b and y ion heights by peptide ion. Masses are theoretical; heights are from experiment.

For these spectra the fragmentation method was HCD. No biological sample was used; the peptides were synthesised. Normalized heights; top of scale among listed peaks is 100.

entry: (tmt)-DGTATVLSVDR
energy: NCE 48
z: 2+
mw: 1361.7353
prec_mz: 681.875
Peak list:
175.119 / 100 = y1
675.351 / 57 = b5
574.303 / 37 = b4
503.266 / 29 = b3
345.197 / 25 = b1
774.419 / 17 = b6
402.219 / 11 = b2
1018.553 / 10 = y10
290.146 / 8 = y2
476.246 / 7 = y4
389.214 / 6 = y3
887.504 / 6 = b7
974.536 / 5 = b8
589.330 / 4 = y5
860.484 / 4 = y8
688.399 / 3 = y6
END

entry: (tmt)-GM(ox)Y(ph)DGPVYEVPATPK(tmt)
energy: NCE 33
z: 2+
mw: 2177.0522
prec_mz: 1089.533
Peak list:
473.328 / 100 = y2
742.466 / 88 = y5
792.284 / 25 = b4
574.376 / 19 = y3
841.534 / 12 = y6
1436.601 / 12 = b10
1386.783 / 11 = y11
376.276 / 10 = y1
1045.426 / 9 = b7
1337.532 / 8 = b9
1133.640 / 6 = y8
287.192 / 5 = b1
849.305 / 5 = b5
970.577 / 5 = y7
645.413 / 3 = y4
1208.490 / 3 = b8
434.227 / 2 = b2
677.257 / 2 = b3
1329.762 / 2 = y10
1604.691 / 1 = b12
END

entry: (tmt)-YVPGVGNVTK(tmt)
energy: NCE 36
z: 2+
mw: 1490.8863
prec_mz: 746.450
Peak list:
1000.599 / 100 = y8
492.302 / 78 = b2
393.234 / 77 = b1
477.323 / 20 = y2
747.456 / 20 = y5
376.276 / 14 = y1
500.803 / 14 = y8 2+
1099.667 / 13 = y9
745.445 / 8 = b5
903.546 / 8 = y7
576.392 / 6 = y3
646.376 / 6 = b4
690.435 / 5 = y4
846.525 / 5 = y6
916.509 / 5 = b7
550.337 / 4 = y9 2+
1015.577 / 4 = b8
802.466 / 2 = b6
1116.625 / 2 = b9
589.355 / 1 = b3
END

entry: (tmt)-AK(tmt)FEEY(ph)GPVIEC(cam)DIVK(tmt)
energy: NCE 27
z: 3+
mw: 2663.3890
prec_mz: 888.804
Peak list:
780.399 / 100 = b9 2+
836.941 / 94 = b10 2+
901.463 / 59 = b11 2+
376.276 / 53 = y1
992.528 / 52 = y6
475.344 / 40 = y2
863.486 / 34 = y5
1038.991 / 34 = b13 2+
588.428 / 31 = y3
682.339 / 30 = b7 2+
1105.612 / 26 = y7
653.828 / 21 = b6 2+
532.313 / 18 = b5 2+
467.792 / 17 = b4 2+
703.455 / 17 = y4
1145.068 / 17 = b15 2+
1095.533 / 15 = b14 2+
651.370 / 13 = y9 2+
329.736 / 10 = b2 2+
730.865 / 10 = b8 2+
981.478 / 10 = b12 2+
403.270 / 7 = b3 2+
679.881 / 6 = y10 2+
1363.670 / 6 = b7
1306.648 / 5 = b6
1358.755 / 5 = y10
1559.791 / 5 = b9
432.247 / 4 = y5 2+
553.310 / 4 = y7 2+
301.207 / 3 = b1
658.465 / 3 = b2
1301.734 / 3 = y9
END

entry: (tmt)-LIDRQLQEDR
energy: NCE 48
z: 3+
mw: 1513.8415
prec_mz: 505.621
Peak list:
175.119 / 100 = y1
343.254 / 53 = b1
290.146 / 39 = y2
571.365 / 33 = b3
456.338 / 24 = b2
364.237 / 18 = b4 2+
547.247 / 14 = y4
660.331 / 13 = y5
419.188 / 10 = y3
428.266 / 10 = b5 2+
472.749 / 7 = y7 2+
727.466 / 6 = b4
788.390 / 6 = y6
484.808 / 4 = b6 2+
548.837 / 4 = b7 2+
586.805 / 2 = y9 2+
670.872 / 2 = b9 2+
END

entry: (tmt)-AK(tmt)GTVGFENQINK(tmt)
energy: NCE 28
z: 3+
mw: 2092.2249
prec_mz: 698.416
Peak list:
490.319 / 100 = y2
624.871 / 65 = b8 2+
745.922 / 61 = b10 2+
603.403 / 60 = y3
681.893 / 57 = b9 2+
486.816 / 52 = b6 2+
408.771 / 36 = b4 2+
376.276 / 35 = y1
560.350 / 33 = b7 2+
458.305 / 27 = b5 2+
845.504 / 26 = y5
731.461 / 22 = y4
1178.637 / 15 = y8
974.547 / 14 = y6
1362.778 / 14 = b9
972.624 / 13 = b6
1248.735 / 13 = b8
915.603 / 12 = b5
816.534 / 11 = b4
802.464 / 10 = b11 2+
1119.693 / 8 = b7
329.736 / 7 = b2 2+
859.486 / 7 = b12 2+
301.207 / 6 = b1
358.247 / 6 = b3 2+
658.465 / 6 = b2
1121.615 / 6 = y7
897.020 / 5 = y12 2+
1277.705 / 5 = y9
1490.837 / 5 = b10
689.880 / 4 = y10 2+
1435.774 / 3 = y11
END

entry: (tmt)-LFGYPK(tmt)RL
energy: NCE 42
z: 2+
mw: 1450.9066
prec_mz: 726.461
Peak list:
343.254 / 100 = b1
547.344 / 56 = b3
710.407 / 51 = b4
1109.667 / 47 = y7
490.323 / 33 = b2
742.514 / 25 = y4
962.598 / 22 = y6
288.203 / 10 = y2
582.863 / 9 = b6 2+
660.913 / 7 = b7 2+
807.460 / 4 = b5
905.577 / 4 = y5
555.337 / 3 = y7 2+
645.461 / 3 = y3
END

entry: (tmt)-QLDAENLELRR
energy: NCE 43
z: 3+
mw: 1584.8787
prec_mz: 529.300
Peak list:
586.340 / 100 = b3
175.119 / 77 = y1
358.229 / 63 = b1
657.377 / 31 = b4
500.780 / 27 = y8 2+
471.313 / 24 = b2
222.656 / 21 = y3 2+
786.419 / 21 = b5
400.741 / 18 = y6 2+
900.462 / 12 = b6
444.304 / 8 = y3
343.719 / 6 = y5 2+
573.347 / 6 = y4
614.836 / 6 = y10 2+
331.220 / 4 = y2
706.391 / 4 = b10 2+
558.294 / 3 = y9 2+
166.114 / 2 = y2 2+
287.177 / 2 = y4 2+
465.262 / 2 = y7 2+
686.431 / 2 = y5
800.474 / 2 = y6
1013.547 / 1 = b7
1115.580 / 1 = y9
1228.664 / 1 = y10
END